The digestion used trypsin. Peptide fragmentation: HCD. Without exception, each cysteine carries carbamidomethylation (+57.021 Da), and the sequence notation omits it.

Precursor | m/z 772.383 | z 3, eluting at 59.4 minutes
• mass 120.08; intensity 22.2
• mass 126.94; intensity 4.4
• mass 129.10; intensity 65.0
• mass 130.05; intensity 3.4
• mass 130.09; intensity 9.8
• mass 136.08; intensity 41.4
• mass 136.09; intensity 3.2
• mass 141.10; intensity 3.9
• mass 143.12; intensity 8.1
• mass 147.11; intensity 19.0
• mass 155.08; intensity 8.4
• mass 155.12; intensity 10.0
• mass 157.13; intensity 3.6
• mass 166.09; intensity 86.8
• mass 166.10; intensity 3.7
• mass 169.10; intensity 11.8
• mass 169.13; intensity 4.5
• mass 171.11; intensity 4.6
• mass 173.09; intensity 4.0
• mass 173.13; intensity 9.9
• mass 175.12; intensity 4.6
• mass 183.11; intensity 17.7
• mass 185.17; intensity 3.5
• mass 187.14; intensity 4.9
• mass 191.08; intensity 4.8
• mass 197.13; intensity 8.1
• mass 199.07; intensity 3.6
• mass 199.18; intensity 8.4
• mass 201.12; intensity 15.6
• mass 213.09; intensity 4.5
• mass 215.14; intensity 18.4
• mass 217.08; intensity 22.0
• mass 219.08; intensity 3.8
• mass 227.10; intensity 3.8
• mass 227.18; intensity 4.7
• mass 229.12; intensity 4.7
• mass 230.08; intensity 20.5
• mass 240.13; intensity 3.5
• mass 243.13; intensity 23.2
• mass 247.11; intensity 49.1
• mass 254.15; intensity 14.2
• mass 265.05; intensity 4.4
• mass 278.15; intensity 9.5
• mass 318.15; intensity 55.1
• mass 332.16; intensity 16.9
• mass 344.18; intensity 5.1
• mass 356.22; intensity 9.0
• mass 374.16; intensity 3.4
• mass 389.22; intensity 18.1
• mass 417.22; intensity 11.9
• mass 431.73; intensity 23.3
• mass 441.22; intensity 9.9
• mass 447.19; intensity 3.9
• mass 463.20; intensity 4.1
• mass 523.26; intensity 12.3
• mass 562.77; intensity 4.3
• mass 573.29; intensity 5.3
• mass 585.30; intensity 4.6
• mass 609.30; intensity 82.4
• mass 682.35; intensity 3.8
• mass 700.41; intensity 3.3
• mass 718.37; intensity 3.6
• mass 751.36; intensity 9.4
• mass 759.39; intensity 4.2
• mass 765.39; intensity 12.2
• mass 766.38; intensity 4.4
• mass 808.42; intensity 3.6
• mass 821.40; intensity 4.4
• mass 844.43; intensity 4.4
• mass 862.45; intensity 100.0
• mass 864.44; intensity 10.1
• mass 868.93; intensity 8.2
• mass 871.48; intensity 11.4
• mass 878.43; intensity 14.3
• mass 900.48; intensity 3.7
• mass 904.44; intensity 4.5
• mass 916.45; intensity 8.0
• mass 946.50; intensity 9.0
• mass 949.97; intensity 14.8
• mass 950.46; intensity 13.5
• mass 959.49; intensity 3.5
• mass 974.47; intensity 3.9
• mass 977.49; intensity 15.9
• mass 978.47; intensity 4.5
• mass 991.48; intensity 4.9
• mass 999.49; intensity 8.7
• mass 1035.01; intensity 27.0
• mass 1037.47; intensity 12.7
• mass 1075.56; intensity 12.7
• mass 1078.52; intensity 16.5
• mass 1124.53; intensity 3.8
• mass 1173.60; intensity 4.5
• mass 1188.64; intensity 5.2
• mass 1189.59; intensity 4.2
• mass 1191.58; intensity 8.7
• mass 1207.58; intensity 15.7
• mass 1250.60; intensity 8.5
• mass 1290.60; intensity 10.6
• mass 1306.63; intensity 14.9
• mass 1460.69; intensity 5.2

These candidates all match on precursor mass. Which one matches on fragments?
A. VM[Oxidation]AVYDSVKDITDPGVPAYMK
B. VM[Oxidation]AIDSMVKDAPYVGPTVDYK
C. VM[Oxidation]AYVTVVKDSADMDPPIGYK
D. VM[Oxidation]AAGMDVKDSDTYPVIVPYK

Candidate A, VM[Oxidation]AVYDSVKDITDPGVPAYMK. Number of matched b and y ions: 18 for A, 6 for B, 5 for C and 5 for D.

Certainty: almost certain
Peak assignments: 129.10: y1-H2O | 130.09: y1-NH3 | 136.08: immonium Y | 141.10: internal-PA-CO | 143.12: internal-AV-CO | 147.11: y1 | 155.08: internal-PG | 169.10: internal-PA | 169.13: internal-VP-CO | 171.11: internal-AV | 183.11: b2-CH4SO | 187.14: internal-IT-CO | 191.08: internal-M[Oxidation]A-CO | 197.13: internal-VP | 199.07: internal-TD-H2O | 201.12: internal-DI-CO | 213.09: internal-DP | 215.14: internal-IT | 217.08: internal-TD | 219.08: internal-M[Oxidation]A | 229.12: internal-DI | 247.11: b2 | 254.15: b3-CH4SO | 278.15: y2 | 318.15: b3 | 332.16: internal-PAY | 389.22: a4 | 417.22: b4 | 431.73: y8^2 | 441.22: y3 | 463.20: internal-PAYM | 562.77: b10^2 | 585.30: internal-PGVPAY | 609.30: y5 | 765.39: y7 | 766.38: precursor-H2O^3 | 862.45: y8 | 949.97: y17^2 | 977.49: y9 | 991.48: b9-H2O | 999.49: y18^2 | 1035.01: y19^2 | 1078.52: y10 | 1124.53: b10 | 1173.60: y11-H2O | 1306.63: y12